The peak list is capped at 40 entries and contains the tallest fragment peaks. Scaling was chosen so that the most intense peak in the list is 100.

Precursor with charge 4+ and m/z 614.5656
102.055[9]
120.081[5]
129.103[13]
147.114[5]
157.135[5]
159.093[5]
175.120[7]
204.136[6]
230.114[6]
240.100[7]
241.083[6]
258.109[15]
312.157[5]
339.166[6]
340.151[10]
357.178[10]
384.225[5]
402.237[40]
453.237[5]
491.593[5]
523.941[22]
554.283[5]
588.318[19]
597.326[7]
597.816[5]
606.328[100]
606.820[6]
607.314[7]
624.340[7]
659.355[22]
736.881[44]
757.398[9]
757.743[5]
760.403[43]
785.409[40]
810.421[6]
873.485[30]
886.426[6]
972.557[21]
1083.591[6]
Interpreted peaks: 736.881 -> y12 2+, 785.409 -> y13 2+, 523.941 -> y13 3+, 102.055 -> imm. E, 757.398 -> b6, 175.120 -> y1, 159.093 -> imm. W, 491.593 -> y12 3+, 120.081 -> imm. F
Assignment: LKEWAEEPPERPQEAETFLR - about even

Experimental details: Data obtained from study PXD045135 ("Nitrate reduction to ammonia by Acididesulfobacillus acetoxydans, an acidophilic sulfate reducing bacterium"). Taxonomy: Acididesulfobacillus acetoxydans. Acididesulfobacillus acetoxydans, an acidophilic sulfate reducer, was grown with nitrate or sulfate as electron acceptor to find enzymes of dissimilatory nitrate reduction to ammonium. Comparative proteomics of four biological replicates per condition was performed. Digestion enzyme: trypsin. Measured on Orbitrap Exploris 480 (HCD).